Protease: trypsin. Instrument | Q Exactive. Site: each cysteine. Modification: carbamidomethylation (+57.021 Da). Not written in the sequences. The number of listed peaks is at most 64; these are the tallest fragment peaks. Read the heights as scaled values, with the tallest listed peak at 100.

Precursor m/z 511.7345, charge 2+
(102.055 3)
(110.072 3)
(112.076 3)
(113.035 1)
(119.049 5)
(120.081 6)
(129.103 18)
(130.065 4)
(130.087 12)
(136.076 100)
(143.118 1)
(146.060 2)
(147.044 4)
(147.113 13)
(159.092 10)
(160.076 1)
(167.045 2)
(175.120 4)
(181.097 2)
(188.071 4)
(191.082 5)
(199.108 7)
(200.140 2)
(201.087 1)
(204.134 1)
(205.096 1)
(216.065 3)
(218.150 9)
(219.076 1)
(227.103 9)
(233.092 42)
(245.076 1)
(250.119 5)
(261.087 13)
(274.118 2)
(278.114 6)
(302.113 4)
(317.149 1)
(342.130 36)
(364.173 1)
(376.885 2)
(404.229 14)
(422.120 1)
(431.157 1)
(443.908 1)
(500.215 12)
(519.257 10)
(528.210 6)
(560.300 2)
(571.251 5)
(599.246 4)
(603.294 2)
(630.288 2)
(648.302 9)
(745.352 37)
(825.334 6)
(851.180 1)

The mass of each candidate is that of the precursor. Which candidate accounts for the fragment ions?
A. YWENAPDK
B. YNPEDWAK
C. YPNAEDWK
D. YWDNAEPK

B.

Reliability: very high
Annotation:
- 102.055: E immonium
- 129.103: y1-H2O
- 130.087: y1-NH3
- 136.076: Y immonium
- 147.113: y1
- 159.092: W immonium
- 199.108: PE-CO internal
- 200.140: y2-H2O
- 218.150: y2
- 227.103: PE internal
- 245.076: ED internal
- 250.119: a2
- 261.087: b2-NH3
- 274.118: DW-CO internal
- 278.114: b2
- 302.113: DW internal
- 342.130: PED internal
- 364.173: y6-H2O²⁺
- 404.229: y3
- 431.157: EDW internal
- 519.257: y4
- 528.210: PEDW internal
- 599.246: PEDWA internal
- 630.288: y5-H2O
- 648.302: y5
- 745.352: y6